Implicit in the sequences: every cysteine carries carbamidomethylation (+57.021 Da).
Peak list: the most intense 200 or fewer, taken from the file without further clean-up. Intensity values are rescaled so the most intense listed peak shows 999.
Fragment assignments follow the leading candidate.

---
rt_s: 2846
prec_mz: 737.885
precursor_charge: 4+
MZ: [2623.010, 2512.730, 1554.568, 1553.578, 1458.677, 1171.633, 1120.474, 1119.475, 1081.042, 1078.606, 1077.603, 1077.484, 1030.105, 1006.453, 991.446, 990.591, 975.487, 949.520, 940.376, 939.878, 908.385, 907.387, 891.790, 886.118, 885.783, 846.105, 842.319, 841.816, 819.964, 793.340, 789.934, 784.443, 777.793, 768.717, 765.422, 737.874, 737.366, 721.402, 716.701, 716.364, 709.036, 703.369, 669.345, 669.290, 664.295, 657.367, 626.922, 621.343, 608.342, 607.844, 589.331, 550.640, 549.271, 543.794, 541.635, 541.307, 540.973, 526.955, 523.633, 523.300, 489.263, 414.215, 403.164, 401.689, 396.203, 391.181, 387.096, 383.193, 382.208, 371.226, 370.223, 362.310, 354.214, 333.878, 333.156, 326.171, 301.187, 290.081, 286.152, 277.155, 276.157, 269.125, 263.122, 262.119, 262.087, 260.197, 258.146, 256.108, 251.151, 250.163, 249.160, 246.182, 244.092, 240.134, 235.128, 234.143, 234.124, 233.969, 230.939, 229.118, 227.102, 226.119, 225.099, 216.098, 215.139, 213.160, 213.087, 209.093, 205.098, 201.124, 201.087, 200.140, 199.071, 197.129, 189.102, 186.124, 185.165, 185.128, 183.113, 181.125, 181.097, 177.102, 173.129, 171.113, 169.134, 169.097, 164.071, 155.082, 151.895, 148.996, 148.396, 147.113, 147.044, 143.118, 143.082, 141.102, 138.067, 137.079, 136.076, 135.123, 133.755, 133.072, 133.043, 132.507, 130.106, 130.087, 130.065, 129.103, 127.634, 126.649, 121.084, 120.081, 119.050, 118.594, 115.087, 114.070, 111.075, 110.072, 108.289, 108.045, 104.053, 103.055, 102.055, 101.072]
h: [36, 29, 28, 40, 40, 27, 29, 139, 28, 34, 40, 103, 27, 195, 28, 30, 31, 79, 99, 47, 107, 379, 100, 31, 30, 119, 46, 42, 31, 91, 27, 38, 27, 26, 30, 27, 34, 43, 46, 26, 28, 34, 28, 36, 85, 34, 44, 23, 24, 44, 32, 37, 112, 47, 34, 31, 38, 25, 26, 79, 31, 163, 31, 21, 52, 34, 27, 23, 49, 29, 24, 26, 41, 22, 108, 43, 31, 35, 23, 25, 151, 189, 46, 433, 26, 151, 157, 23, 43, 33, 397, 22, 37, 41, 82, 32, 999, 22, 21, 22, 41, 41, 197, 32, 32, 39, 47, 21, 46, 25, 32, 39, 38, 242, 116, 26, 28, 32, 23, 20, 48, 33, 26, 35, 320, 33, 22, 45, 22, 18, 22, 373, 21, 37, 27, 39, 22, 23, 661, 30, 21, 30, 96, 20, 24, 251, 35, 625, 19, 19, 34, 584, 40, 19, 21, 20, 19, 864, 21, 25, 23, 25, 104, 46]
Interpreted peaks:
- y1+, 147.113
- y2+, 260.197
- y4+, 549.271
- y5+, 664.295
- y6+, 793.340
- y7+, 907.387
- y8+, 1006.453
- y9+, 1077.484
- y13+, 1458.677
- b2+, 277.155
- b3+, 414.215
- y1-H2O+, 129.103
- y1-NH3+, 130.087
- y3-H2O+, 371.226
- b3-H2O+, 396.203
- a2+, 249.160
- int SAG, 216.098
- int PGN, 269.125
- int PGNL, 382.208
- int CEL, 403.164
- immonium E, 102.055
- immonium H, 110.072
- immonium C(cam), 133.043
- immonium Y, 136.076
- immonium H isotope, 111.075
- y1-H2O+ isotope, 130.106
- immonium Y isotope, 137.079
- a2+ isotope, 250.163
- y7+ isotope, 908.385
Peptide: YIHSAGIVHRDLKPGNLAVNEDCELK
Reliability: 90%
Modifications: only the fixed ones | Elemental formula: C128H206N38O40S | Monoisotopic mass: 2947.4974 Da | Intensity explained: 41% | Backbone bonds with an ion: 11 of 25 | Protein match: Mitogen-activated protein kinase 13 (Mapk13, Q9Z1B7) | Protein's organism: Mus musculus | Observed mass: 2947.511 Da

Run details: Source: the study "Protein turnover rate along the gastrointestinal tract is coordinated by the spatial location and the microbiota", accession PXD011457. Taxonomy: Mus musculus. Epithelial cells were lysed in boiling SDS buffer, digested with LysC by FASP and fractionated by SAX into pH fractions. Mucus samples were prepared by FASP with guanidinium chloride. Analysis was by nanoLC-MS/MS on a Q Exactive. Recorded for this sample: fraction: SAX fraction pH 3. Dissociation method: HCD.